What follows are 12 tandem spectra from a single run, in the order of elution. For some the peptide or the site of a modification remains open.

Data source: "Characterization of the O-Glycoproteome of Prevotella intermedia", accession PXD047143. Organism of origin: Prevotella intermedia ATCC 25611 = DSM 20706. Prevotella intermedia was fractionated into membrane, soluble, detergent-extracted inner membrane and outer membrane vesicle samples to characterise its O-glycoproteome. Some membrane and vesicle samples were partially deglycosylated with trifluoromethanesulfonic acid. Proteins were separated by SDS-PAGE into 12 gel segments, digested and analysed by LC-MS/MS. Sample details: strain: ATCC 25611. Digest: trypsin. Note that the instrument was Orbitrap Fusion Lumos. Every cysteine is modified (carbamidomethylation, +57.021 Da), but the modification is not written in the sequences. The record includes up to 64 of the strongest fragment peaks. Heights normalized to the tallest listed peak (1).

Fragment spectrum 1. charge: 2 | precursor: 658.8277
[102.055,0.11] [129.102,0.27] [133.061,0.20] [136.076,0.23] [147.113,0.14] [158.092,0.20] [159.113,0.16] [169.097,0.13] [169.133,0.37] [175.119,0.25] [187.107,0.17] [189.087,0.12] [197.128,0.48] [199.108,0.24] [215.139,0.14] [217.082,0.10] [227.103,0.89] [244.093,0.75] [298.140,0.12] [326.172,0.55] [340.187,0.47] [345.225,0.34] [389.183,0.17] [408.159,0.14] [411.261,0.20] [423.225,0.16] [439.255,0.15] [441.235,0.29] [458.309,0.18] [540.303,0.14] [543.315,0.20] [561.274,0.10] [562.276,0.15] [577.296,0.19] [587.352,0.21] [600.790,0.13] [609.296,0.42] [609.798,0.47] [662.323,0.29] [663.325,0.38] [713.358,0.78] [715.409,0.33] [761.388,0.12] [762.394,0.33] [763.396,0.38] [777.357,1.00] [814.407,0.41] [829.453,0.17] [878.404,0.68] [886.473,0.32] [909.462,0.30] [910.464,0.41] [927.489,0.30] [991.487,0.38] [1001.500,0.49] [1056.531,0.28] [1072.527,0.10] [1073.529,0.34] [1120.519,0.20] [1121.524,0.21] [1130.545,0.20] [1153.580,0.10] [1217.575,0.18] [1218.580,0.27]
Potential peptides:
1. VSEDGNGAEIGLR (confidence 80%)
2. anything else (confidence 20%)
Assignments: 1001.50 y(10); 609.80 y(12)(2+) M+1; 609.30 y(12)(2+); 345.23 y(3); 715.41 y(7); 886.47 y(9); 175.12 y(1); 587.35 y(5); 158.09 y(1)-NH3; 1130.55 y(11); 458.31 y(4); 1217.58 y(12); 187.11 b(2); 829.45 y(8); 159.11 a(2); 169.10 b(2)-H2O; 298.14 b(3)-H2O; 102.06 immonium E

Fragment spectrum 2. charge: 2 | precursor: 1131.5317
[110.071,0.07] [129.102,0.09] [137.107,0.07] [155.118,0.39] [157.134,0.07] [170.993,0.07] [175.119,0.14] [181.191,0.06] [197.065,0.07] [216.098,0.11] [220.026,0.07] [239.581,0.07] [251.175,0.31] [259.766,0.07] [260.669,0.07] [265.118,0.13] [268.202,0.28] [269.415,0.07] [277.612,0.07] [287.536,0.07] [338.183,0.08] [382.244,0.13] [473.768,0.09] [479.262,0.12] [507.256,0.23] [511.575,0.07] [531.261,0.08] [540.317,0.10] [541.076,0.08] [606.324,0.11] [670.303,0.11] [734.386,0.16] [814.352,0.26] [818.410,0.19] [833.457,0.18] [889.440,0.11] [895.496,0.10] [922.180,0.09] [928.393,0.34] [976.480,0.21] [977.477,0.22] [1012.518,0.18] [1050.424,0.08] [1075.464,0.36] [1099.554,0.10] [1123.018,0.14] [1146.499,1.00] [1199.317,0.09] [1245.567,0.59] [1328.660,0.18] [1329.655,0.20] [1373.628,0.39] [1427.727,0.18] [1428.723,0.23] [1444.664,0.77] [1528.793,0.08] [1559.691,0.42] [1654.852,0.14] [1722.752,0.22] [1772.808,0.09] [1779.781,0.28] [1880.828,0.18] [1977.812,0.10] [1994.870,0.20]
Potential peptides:
1. [Delta:H(2)C(2)]-LKNTGYDAQVAFNSGNSMYR (confidence 75%)
2. anything else (confidence 25%)
Assignments: 1146.50 y(10); 1444.66 y(13); 1245.57 y(11); 1559.69 y(14); 1373.63 y(12); 1075.46 y(9); 928.39 y(8); 251.18 b(2)-NH3; 268.20 b(2); 1779.78 y(16); 814.35 y(7); 1722.75 y(15); 1994.87 y(18); 818.41 b(7); 1880.83 y(17); 175.12 y(1); 1123.02 parent-NH3(2+); 382.24 b(3); 670.30 y(5); 216.10 internal NT; 889.44 b(8); 1099.55 b(10)-NH3; 540.32 b(5); 338.18 y(2)

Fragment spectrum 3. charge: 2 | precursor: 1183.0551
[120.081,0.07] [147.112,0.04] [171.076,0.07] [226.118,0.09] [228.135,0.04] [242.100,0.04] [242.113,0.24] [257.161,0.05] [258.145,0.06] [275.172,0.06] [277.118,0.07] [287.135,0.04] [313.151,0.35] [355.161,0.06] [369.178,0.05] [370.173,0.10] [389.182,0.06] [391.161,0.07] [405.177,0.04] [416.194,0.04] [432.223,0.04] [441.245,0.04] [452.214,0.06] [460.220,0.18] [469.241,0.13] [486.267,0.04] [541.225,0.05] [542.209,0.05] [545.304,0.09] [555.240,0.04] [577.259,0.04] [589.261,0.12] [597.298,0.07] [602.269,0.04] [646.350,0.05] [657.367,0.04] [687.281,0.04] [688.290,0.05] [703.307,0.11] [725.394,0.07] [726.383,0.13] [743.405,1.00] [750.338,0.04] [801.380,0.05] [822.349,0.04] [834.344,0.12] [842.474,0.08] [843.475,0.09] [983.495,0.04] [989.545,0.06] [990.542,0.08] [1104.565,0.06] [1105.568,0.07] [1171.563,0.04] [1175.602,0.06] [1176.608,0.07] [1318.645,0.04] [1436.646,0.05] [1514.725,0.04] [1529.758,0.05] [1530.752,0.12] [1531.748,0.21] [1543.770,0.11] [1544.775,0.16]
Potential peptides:
1. SGAAFE[Methyl]NMPQE[Methyl]ADFVPTGNVQK (confidence 90%)
Precursor error: -4.2 ppm
Assignments: 743.41 y(7); 1544.78 y(14) M+1; 726.38 y(7)-NH3; 469.24 internal PTGNV; 1543.77 y(14); 370.17 internal PTGN; 545.30 y(5); 842.47 y(8); 1176.61 y(11) M+1; 725.39 y(7)-H2O; 1105.57 y(10) M+1; 597.30 internal PTGNVQ; 120.08 immonium F; 1104.57 y(10); 275.17 y(2); 1175.60 y(11); 989.55 y(9); 258.15 y(2)-NH3; 369.18 internal PQE[Methyl]; 646.35 y(6); 257.16 y(2)-H2O; 287.14 b(4); 822.35 b(8); 1318.65 y(12); 555.24 internal PQE[Methyl]AD; 405.18 internal FE[Methyl]N; 577.26 b(6); 147.11 y(1); 416.19 b(5)-H2O

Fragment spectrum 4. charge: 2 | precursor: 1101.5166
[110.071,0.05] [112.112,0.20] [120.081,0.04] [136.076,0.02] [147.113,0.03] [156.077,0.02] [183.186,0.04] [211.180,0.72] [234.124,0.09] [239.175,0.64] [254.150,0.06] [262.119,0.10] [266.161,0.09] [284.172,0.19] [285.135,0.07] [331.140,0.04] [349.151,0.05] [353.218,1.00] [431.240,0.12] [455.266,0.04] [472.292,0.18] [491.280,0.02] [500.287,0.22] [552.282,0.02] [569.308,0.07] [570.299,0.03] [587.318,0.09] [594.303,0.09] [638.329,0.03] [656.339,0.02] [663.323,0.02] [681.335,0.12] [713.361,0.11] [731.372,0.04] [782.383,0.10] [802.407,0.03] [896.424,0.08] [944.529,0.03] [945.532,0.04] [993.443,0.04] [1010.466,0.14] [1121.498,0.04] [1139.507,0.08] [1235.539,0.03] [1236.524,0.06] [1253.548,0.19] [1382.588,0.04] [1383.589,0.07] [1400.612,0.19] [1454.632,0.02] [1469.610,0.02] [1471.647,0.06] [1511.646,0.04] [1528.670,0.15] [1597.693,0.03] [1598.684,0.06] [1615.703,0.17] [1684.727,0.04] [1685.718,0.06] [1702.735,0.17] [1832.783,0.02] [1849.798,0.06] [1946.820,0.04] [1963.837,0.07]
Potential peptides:
1. [Delta:H(2)C(2)]-VLNFSSGAFNENNTSYFHK (confidence 85%)
2. anything else (confidence 15%)
Precursor error: +0.4 ppm
Assignments: 353.22 b(3); 211.18 a(2); 239.18 b(2); 500.29 b(4); 1400.61 y(11); 284.17 y(2); 1253.55 y(10); 472.29 a(4); 1615.70 y(14); 1702.74 y(15); 1528.67 y(13); 1010.47 y(8); 681.34 y(5); 431.24 y(3); 713.36 b(7)-H2O; 262.12 internal NF; 782.38 y(6); 234.12 internal NF-CO; 587.32 b(5); 594.30 y(4); 266.16 y(2)-H2O; 1139.51 y(9); 896.42 y(7); 569.31 b(5)-H2O; 285.14 internal FH; 1383.59 y(11)-NH3; 1963.84 y(17); 1471.65 y(12); 1598.68 y(14)-NH3; 1236.52 y(10)-NH3; 1685.72 y(15)-NH3; 1849.80 y(16); 110.07 immonium H; 349.15 internal NFS; 331.14 internal NFS-H2O; 1121.50 y(9)-H2O; 120.08 immonium F; 1511.65 y(13)-NH3; 1946.82 y(17)-NH3; 1684.73 y(15)-H2O; 993.44 y(8)-NH3; 731.37 b(7); 1382.59 y(11)-H2O; 802.41 b(8); 1235.54 y(10)-H2O; 147.11 y(1); 1597.69 y(14)-H2O; 570.30 b(5)-NH3; 663.32 y(5)-H2O; 136.08 immonium Y; 656.34 b(6)-H2O; 1454.63 y(12)-NH3; 1832.78 y(16)-NH3

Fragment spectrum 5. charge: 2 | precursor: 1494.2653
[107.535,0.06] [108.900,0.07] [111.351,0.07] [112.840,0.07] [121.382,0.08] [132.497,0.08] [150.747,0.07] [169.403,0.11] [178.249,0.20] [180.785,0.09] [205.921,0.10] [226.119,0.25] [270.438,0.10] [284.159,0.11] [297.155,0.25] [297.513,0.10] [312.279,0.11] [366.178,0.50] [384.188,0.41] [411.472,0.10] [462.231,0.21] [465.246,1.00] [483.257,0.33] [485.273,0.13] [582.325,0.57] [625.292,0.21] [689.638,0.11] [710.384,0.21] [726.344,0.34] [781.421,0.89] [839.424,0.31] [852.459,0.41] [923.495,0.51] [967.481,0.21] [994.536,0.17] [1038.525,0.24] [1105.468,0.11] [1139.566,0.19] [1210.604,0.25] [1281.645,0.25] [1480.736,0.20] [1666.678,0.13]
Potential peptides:
1. [Delta:H(2)C(2)]-AQASVVQAAAALNSAQAQAATAQLTYNNSK (confidence 90%)
Precursor error: +1.7 ppm
Assignments: 465.25 b(5)-H2O; 781.42 b(8); 582.33 b(6); 923.50 b(10); 366.18 b(4)-H2O; 384.19 b(4); 852.46 b(9); 726.34 y(6); 483.26 b(5); 839.42 y(7); 1281.65 y(12); 226.12 b(2); 297.16 b(3); 1210.60 y(11); 1038.53 y(9); 967.48 y(8); 462.23 y(4); 625.29 y(5); 710.38 b(7); 1480.74 y(14); 1139.57 y(10); 994.54 b(11)

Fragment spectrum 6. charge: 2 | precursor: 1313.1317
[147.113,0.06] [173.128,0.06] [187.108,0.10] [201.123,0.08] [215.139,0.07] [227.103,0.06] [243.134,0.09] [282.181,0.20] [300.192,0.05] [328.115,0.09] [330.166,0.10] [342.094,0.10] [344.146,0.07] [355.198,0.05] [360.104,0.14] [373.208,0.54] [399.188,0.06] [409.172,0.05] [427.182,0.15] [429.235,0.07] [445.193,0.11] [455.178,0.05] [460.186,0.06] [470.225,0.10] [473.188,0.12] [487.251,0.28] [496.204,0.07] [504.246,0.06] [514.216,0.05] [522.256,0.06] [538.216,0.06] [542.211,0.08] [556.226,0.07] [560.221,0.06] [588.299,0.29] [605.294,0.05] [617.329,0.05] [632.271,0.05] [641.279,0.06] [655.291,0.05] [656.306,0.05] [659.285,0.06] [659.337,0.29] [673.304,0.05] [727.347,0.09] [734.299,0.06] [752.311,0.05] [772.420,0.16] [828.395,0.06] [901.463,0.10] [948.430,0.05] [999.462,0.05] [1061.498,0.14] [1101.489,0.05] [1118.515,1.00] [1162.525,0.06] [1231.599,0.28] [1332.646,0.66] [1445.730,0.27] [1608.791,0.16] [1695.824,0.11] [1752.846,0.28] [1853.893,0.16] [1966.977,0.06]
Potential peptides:
1. VSLEN[Deamidated]DLTGSYITIGCELATNPEK (confidence 98%)
Precursor error: -1.5 ppm
Assignments: 1118.52 y(10); 1332.65 y(12); 373.21 y(3); 659.34 y(6); 588.30 y(5); 487.25 y(4); 1231.60 y(11); 1752.85 y(16); 1445.73 y(13); 282.18 b(3)-H2O; 772.42 y(7); 1853.89 y(17); 1608.79 y(14); 1061.50 y(9); 360.10 internal EN[Deamidated]D; 473.19 internal LEN[Deamidated]D; 1695.82 y(15); 445.19 internal SLEN[Deamidated]; 330.17 internal SLE; 901.46 y(8); 470.23 y(4)-NH3; 342.09 internal EN[Deamidated]D-H2O; 187.11 b(2); 243.13 internal LE; 201.12 internal SL; 429.24 b(4); 344.15 internal N[Deamidated]DL; 215.14 internal LT; 147.11 y(1); 641.28 b(6)-H2O; 173.13 internal SL-CO; 1162.53 b(11)-H2O; 227.10 internal PE; 1966.98 y(18); 460.19 internal IGCE; 659.29 b(6); 355.20 y(3)-H2O; 300.19 b(3); 409.17 internal TGSY; 999.46 b(10)-H2O; 1101.49 y(10)-NH3

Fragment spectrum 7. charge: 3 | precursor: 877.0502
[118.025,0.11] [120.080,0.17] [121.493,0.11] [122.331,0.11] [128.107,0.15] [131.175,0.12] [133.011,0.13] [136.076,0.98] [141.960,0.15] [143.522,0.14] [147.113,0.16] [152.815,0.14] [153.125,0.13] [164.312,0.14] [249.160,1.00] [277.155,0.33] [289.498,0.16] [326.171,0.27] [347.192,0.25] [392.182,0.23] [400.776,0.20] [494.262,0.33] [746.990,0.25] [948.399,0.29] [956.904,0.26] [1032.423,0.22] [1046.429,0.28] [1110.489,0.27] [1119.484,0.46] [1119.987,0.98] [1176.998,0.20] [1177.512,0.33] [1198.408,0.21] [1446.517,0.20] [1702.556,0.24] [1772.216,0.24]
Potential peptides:
1. LYDPLDTENYMASNDLLEFAEK and a calcium ion in place of two protons (+37.947 Da), position not fixed by the fragments (confidence 40%)
2. anything else (confidence 60%)
Assignments: 249.16 a(2); 1119.99 y(19)(2+) M+1; 136.08 immonium Y; 1119.48 y(19)(2+); 277.16 b(2); 494.26 y(4); 326.17 internal DPL; 956.90 y(16)(2+); 347.19 y(3); 392.18 b(3); 1177.00 y(20)(2+); 120.08 immonium F; 147.11 y(1)

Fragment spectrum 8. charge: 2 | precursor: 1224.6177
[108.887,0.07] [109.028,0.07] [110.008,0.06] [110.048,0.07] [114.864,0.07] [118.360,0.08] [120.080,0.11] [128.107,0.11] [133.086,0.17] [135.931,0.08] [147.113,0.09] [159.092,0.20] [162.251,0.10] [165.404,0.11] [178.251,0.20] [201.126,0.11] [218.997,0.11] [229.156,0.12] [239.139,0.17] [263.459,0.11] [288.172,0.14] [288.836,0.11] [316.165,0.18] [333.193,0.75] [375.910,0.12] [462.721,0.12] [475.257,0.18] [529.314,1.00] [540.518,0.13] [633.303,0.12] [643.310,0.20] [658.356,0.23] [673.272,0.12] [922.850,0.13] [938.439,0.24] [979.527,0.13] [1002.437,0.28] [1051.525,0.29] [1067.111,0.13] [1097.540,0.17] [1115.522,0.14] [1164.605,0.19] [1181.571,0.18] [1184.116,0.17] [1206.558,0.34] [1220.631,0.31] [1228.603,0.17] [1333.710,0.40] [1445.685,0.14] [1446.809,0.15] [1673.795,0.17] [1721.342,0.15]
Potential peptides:
1. [Acetyl]-ITFAADGM[Oxidation]HIIGSAFTVEPVWK (confidence 35%)
2. anything else (confidence 65%)
Assignments: 529.31 y(4); 333.19 y(2); 1333.71 y(12); 1220.63 y(11); 1051.53 b(10)-CH4SO; 1002.44 b(9); 938.44 b(9)-CH4SO; 658.36 y(5); 643.31 b(12)(2+); 159.09 immonium W; 1164.61 b(11)-CH4SO; 475.26 b(4); 316.17 y(2)-NH3; 239.14 b(2)-H2O; 1228.60 b(11); 1673.80 b(16)-H2O; 1446.81 y(13); 1115.52 b(10); 229.16 a(2); 201.13 internal TV; 120.08 immonium F; 128.11 a(1); 147.11 y(1)

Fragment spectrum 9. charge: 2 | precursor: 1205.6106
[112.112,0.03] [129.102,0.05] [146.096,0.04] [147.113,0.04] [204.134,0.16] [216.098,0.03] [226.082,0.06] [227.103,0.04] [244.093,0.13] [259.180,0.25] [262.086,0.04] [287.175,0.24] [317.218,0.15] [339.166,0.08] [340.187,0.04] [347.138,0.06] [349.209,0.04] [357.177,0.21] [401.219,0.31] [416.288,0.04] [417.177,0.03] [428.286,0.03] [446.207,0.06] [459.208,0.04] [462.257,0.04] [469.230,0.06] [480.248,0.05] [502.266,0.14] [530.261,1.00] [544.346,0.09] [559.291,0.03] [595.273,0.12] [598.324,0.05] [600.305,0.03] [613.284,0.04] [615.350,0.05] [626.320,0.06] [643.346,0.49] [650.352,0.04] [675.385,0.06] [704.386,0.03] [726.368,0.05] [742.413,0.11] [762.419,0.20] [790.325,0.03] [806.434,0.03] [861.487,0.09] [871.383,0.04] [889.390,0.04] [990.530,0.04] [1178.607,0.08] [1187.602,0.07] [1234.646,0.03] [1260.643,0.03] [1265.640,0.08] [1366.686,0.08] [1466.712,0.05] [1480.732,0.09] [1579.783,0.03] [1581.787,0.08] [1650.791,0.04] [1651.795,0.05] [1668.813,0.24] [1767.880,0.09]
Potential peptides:
1. [Delta:H(2)C(2)]-IFNELVSTNTSSTEVSMQVIGK (confidence 85%)
2. anything else (confidence 15%)
Precursor error: -1.3 ppm
Assignments: 530.26 b(4); 643.35 b(5); 401.22 b(3); 259.18 a(2); 287.18 b(2); 1668.81 y(16); 357.18 internal NEL; 762.42 y(7); 204.13 y(2); 317.22 y(3); 502.27 a(4); 244.09 internal NE; 742.41 b(6); 1480.73 y(14); 1767.88 y(17); 544.35 y(5); 861.49 y(8); 1265.64 y(12); 339.17 internal NEL-H2O; 1366.69 y(13); 1581.79 y(15); 1178.61 y(11); 675.39 y(6); 446.21 internal VSMQ; 626.32 b(5)-NH3; 347.14 internal SMQ; 226.08 internal NE-H2O; 129.10 y(1)-H2O; 615.35 a(5); 1651.80 y(16)-NH3; 416.29 y(4); 990.53 y(9); 147.11 y(1); 1650.79 y(16)-H2O; 112.11 a(1); 216.10 internal TN

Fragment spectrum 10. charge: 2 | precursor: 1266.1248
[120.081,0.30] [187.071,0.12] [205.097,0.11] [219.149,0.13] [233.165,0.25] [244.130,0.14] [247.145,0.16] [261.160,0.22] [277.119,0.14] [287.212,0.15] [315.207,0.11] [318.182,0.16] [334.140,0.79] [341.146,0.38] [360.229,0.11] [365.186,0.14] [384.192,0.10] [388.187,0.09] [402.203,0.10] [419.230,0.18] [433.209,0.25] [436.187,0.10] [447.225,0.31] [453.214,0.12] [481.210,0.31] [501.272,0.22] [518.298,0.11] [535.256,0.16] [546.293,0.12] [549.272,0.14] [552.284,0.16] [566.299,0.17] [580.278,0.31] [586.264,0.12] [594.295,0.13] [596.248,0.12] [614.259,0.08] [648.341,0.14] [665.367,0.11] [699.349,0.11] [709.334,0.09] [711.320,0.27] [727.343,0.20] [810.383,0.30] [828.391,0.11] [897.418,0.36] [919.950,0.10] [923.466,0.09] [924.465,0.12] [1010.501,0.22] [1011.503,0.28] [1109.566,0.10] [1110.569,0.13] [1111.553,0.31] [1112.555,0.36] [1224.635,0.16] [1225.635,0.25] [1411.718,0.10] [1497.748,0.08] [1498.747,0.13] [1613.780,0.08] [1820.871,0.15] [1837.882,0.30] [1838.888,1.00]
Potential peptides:
1. LFGEFVPGADSWLTLSVMNTSMK isolated at M+1 (confidence 99%)
Assignments: 1838.89 y(17) M+1; 334.14 internal FGE; 341.15 internal PGAD; 1112.56 y(10) M+1; 897.42 y(8); 580.28 y(5); 447.23 b(4); 1111.55 y(10); 481.21 internal FGEF; 810.38 y(7); 1837.88 y(17); 120.08 immonium F; 1011.50 y(9) M+1; 711.32 y(6); 233.17 a(2); 433.21 internal GEFV; 1225.64 y(11) M+1; 1010.50 y(9); 261.16 b(2); 419.23 a(4); 566.30 a(5); 1224.64 y(11); 318.18 b(3); 1820.87 y(17)-NH3; 365.19 y(3); 1498.75 y(13) M+1; 594.30 b(5); 614.26 internal PGADSW; 1497.75 y(13)

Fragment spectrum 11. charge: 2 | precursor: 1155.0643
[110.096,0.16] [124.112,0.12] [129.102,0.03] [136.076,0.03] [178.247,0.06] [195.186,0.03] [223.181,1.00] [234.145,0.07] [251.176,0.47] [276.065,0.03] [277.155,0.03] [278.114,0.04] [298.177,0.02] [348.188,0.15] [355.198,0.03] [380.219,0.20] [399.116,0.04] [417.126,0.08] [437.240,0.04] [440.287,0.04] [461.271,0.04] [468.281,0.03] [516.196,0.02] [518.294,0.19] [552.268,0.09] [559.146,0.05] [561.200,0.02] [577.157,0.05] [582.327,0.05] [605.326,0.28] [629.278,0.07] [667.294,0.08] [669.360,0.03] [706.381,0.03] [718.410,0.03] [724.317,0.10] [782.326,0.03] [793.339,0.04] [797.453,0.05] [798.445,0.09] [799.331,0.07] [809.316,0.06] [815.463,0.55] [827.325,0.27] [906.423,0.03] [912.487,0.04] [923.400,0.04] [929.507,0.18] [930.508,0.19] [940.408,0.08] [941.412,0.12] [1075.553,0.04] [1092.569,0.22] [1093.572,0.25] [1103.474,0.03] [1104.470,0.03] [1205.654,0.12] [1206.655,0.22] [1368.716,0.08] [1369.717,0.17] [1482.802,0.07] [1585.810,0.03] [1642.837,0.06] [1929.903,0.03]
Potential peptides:
1. IVEGD[Dehydrated]DGCLYIYNPLSGLNSK (confidence 35%)
2. IVEGDD[Dehydrated]GCLYIYNPLSGLNSK (confidence 35%)
3. IVE[Dehydrated]GDDGCLYIYNPLSGLNSK (confidence 10%)
4. anything else (confidence 20%)
Localization is not certain.
Assignments for the leading candidate: 815.46 y(8); 605.33 y(6); 1093.57 y(10) M+1; 1092.57 y(10); 518.29 y(5); 930.51 y(9) M+1; 929.51 y(9); 348.19 y(3); 941.41 b(9); 1205.65 y(11); 1368.72 y(12); 234.15 y(2); 797.45 y(8)-H2O; 582.33 internal PLSGLN; 1075.55 y(10)-NH3; 399.12 internal EGD[Dehydrated]D; 461.27 y(4); 912.49 y(9)-NH3; 923.40 b(9)-H2O; 129.10 y(1)-H2O; 468.28 internal PLSGL; 136.08 immonium Y; 718.41 y(7); 355.20 internal PLSG; 1104.47 b(10); 298.18 internal PLS

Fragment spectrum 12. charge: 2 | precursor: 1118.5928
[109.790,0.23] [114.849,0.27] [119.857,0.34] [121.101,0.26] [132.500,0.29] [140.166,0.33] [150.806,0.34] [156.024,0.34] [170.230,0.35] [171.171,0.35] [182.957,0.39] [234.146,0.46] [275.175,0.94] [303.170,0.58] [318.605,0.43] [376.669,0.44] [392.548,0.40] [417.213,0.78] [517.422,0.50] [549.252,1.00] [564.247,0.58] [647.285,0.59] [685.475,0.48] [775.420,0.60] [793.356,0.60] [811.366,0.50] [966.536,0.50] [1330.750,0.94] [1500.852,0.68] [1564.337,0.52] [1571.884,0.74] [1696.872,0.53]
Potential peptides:
1. [Delta:H(2)C(2)]-LYNM[Oxidation]TAGIIESLLLIEDASK (confidence 45%)
2. [Delta:H(2)C(2)]-LYNM[Oxidation]TAGIIESLLLLEDASK (confidence 45%)
Mass alone cannot separate the I and L versions.
Assignments for the leading candidate: 549.25 y(5); 275.18 a(2); 1330.75 y(12); 417.21 b(3); 1571.88 y(15); 1500.85 y(14); 775.42 y(7); 793.36 b(7); 647.29 b(5)-H2O; 303.17 b(2); 564.25 b(4); 234.15 y(2)